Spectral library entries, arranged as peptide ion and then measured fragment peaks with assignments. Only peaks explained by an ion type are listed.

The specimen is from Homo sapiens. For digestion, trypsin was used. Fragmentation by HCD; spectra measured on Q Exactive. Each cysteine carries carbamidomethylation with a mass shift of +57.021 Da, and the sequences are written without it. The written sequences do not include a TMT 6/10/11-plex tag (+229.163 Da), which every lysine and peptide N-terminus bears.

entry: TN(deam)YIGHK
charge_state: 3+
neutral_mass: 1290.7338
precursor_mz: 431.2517
mzs: [136.076, 167.093, 195.088, 230.170, 257.171, 285.681, 303.223, 331.217, 376.276, 428.235, 446.245, 481.269, 513.334, 570.356, 581.310, 591.299, 609.308, 683.442, 722.393, 779.413]
intensities: [193, 96, 78, 783, 328, 152, 22, 148, 912, 27, 1000, 27, 189, 370, 61, 24, 720, 56, 79, 104]
annotation: ["imm(Y)", "GH-CO internal", "GH internal", "intact tag", "y2²⁺", "y3²⁺", "a1", "b1", "y1", "b2-H2O", "b2", "y6²⁺", "y2", "y3", "a3", "b3-H2O", "b3", "y4", "b4", "b5"]
Assignment confidence: very strong